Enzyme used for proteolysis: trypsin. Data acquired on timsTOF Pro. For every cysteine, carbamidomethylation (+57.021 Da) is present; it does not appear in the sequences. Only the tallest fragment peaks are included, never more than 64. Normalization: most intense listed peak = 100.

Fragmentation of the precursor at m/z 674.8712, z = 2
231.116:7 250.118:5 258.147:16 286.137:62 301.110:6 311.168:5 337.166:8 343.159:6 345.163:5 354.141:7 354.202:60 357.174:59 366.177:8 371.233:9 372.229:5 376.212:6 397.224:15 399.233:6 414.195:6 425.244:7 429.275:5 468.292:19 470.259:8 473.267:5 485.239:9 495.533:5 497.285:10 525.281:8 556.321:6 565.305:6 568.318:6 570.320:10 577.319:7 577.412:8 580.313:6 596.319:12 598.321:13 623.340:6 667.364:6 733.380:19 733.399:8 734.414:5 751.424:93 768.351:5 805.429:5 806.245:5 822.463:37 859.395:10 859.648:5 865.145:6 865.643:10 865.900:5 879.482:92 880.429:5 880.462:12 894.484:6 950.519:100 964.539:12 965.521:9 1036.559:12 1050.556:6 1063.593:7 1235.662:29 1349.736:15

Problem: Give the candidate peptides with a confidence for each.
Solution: IGDIAGAPWLAHK - 99%

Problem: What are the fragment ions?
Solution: 468.292: y(4) | 751.424: y(6) | 376.212: y(6)^2+ | 822.463: y(7) | 879.482: y(8) | 950.519: y(9) | 1063.593: y(10) | 1235.662: y(12) | 286.137: b(3) | 470.259: b(5) | 598.321: b(7) | 805.429: y(7)-NH3 | 580.313: b(7)-H2O | 258.147: a(3) | 570.320: a(7) | 357.174: int GDIA | 397.224: int PWL

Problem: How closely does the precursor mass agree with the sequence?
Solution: The m/z calculates to 674.8722, so the error is -1.5 ppm.